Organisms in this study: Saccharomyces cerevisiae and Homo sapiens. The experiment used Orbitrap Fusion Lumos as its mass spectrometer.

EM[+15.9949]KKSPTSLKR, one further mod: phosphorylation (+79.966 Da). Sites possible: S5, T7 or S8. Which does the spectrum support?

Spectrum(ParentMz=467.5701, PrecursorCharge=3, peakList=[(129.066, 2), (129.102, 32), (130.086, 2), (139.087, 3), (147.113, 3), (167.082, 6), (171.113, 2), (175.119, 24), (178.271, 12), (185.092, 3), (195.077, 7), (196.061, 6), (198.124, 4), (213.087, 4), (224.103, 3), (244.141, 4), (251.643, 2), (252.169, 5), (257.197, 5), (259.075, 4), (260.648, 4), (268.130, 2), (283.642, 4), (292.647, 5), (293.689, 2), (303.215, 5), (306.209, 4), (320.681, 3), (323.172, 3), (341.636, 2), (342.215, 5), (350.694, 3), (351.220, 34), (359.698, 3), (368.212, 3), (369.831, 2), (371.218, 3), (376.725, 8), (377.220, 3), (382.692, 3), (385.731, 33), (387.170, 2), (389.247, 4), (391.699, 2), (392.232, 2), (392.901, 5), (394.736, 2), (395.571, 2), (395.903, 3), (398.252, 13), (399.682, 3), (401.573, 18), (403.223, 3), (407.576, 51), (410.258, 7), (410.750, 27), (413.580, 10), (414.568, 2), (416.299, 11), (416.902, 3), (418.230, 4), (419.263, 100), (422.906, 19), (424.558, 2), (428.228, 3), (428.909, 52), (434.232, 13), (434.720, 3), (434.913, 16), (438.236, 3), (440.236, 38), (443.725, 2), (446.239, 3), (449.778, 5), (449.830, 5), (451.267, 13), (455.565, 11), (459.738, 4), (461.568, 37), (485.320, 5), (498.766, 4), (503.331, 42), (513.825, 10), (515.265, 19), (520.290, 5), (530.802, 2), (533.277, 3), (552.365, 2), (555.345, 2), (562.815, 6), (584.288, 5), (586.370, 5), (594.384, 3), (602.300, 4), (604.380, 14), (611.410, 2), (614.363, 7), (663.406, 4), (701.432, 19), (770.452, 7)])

The peptide is EM[+15.9949]KKS[+79.9663]PTSLKR; the site is S5. With the modification on S5 there is a fit to y6++ at 351.220, y5 at 604.380 and y6 at 701.432; with it on T7 there is not. The assignment to S5 agrees with y6++ at 351.220, y4 at 503.331 and y6 at 701.432, while the assignment to S8 does not.

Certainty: almost certain
Peak identities: 175.12 (y1), 213.09 (b2-CH4SO), 252.17 (y4++), 259.08 (b2-H2O), 293.69 (y5-H2O++), 303.22 (y2), 341.64 (b5-H2O++), 342.22 (y6-H2O++), 351.22 (y6++), 385.73 (y7-H3PO4++), 387.17 (b3-H2O), 416.30 (y3), 424.56 (y10+++), 434.72 (y7++), 434.91 (parent-H3PO4+++), 446.24 (parent-CH4SO+++), 449.78 (y8-H3PO4++), 461.57 (parent-H2O+++), 485.32 (y4-H2O), 498.77 (y8++), 503.33 (y4), 513.83 (y9-H3PO4++), 515.27 (b4-H2O), 533.28 (b4), 562.82 (y9++), 586.37 (y5-H2O), 602.30 (b5-H3PO4), 604.38 (y5), 701.43 (y6), 770.45 (y7-H3PO4)